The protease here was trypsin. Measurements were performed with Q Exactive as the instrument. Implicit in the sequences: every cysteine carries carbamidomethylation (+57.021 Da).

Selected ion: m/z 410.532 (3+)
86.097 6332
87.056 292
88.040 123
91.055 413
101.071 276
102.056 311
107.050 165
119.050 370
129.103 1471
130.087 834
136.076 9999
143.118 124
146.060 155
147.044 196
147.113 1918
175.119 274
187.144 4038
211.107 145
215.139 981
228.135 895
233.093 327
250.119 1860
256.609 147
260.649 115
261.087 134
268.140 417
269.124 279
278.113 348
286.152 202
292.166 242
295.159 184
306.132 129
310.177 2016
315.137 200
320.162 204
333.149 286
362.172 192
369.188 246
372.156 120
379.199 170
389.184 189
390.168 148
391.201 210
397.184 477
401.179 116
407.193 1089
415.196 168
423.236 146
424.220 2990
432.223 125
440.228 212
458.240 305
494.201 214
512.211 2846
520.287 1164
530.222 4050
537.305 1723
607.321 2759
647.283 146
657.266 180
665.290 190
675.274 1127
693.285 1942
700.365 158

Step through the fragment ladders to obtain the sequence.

The uncharged mass of the precursor at m/z 410.532 (3+) is 1228.574 Da.

The y ions, taken from the C-terminus, build up from water plus a proton (19.018):
y1 147.113: +128.095 = K
y2 310.177: +163.064 = Y
y3 424.220: +114.043 = N
y4 537.305: +113.085 = L/I
y5 700.365: +163.060 = Y
Taking the last y ion from MH+ leaves 529.22 = a gap (residues unknown)

b series (read from the N-terminus; start 1.007, a proton):
b2 286.152: +285.145 = a gap that fits E + R, or V + W (order open)
b3 415.196: +129.044 = E
b4 530.222: +115.026 = D
b5 693.285: +163.063 = Y

Combined: <285.145>EDYLNYK. These steps give only the mass of each gap. Each L may be isoleucine.

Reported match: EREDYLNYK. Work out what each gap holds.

Gap 285.145 -> ER (285.144)
Total: 1228.572 Da calculated, 1228.574 Da from the precursor.

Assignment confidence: 0.99
Peaks accounted for: [(136.076, "imm. Y"), (86.097, "imm. L/I"), (530.222, "b4"), (424.220, "y3"), (512.211, "b4-H2O"), (310.177, "y2"), (693.285, "b5"), (147.113, "y1"), (250.119, "internal-NY-CO"), (537.305, "y4"), (129.103, "y1-H2O"), (675.274, "b5-H2O"), (407.193, "y3-NH3"), (228.135, "internal-LN"), (130.087, "y1-NH3"), (397.184, "b3-H2O"), (268.140, "b2-H2O"), (278.113, "internal-NY"), (102.056, "a1"), (87.056, "imm. N"), (269.124, "b2-NH3"), (292.166, "y2-H2O"), (391.201, "internal-YLN"), (286.152, "b2"), (665.290, "a5"), (415.196, "b3"), (700.365, "y5"), (256.609, "b4-H2O(2+)"), (88.040, "imm. D"), (401.179, "internal-RED")]